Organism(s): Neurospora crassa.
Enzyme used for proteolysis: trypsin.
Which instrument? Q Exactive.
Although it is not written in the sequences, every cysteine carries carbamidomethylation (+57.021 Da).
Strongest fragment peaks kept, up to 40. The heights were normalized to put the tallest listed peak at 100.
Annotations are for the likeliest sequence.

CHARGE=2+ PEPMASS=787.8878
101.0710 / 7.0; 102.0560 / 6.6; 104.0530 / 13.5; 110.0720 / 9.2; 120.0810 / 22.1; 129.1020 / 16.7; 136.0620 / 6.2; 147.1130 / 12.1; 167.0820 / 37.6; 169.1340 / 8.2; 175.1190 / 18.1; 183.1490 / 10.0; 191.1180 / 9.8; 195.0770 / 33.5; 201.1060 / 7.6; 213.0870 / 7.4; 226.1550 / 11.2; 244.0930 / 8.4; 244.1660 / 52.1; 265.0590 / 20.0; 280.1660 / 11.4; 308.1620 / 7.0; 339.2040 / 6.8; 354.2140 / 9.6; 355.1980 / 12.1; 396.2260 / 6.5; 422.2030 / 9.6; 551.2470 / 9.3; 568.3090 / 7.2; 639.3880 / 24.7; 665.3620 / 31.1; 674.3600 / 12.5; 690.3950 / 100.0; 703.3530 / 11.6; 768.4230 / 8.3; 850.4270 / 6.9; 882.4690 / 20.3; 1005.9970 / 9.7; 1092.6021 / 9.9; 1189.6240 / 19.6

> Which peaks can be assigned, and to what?
101.0710,imm(Q)
102.0560,imm(E)
120.0810,imm(F)
129.1020,y1-18
147.1130,y1
191.1180,a2
201.1060,b2-18
226.1550,y2-18
244.1660,y2
339.2040,PIQ internal
354.2140,y3-18
355.1980,y3-17
396.2260,GPIQ internal
639.3880,y6
665.3620,y13-98^2
768.4230,y7
882.4690,y8
1092.6021,y10

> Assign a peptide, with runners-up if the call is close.
FAPS[Phospho]PLNEGPIQPK (99%)

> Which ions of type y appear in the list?
y1, y2, y6, y7, y8 and y10.

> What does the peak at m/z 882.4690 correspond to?
Identity of m/z 882.4690: y8 - the last 8 residues (NEGPIQPK), charge 1+.